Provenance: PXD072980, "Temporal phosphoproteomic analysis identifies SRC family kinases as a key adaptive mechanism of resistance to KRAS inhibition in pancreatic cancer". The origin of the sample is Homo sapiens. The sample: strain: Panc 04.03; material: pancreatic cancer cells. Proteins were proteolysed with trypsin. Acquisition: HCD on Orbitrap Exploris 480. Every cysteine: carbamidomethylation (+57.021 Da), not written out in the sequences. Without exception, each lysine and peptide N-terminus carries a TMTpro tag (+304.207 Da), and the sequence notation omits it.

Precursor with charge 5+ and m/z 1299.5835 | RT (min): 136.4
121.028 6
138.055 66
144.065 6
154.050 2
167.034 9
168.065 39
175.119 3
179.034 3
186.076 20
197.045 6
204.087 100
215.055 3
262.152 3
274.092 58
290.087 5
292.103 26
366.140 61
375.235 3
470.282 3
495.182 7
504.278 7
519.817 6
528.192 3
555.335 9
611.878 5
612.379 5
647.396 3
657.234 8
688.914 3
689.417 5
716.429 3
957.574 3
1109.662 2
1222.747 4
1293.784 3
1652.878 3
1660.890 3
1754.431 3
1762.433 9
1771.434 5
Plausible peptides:
1) VVHAVEVALATFNAESNGSYLQLVEISR plus an N-glycan near 3172 Da; its composition is open, taking the precursor as the M+1 isotope peak (fairly confident)
Observed mass: 6492.881 Da
What each peak is:
- 138.06: ox HexNAc fragment
- 144.07: ox HexNAc fragment
- 168.07: ox HexNAc-2H2O
- 175.12: y1
- 186.08: ox HexNAc-H2O
- 204.09: ox HexNAc
- 262.15: y2
- 366.14: ox HexHexNAc
- 375.24: y3
- 470.28: b6++
- 504.28: y4
- 519.82: b7++
- 528.19: ox Hex2HexNAc
- 555.34: b8++
- 611.88: b9++
- 612.38: b9++ iso1
- 647.40: b10++
- 688.91: b11-H2O++
- 689.42: b11-H2O++ iso1
- 716.43: y6
- 957.57: y8
- 1109.66: b8
- 1222.75: b9
- 1293.78: b10
- 1660.89: Y0++
- 1762.43: Y1++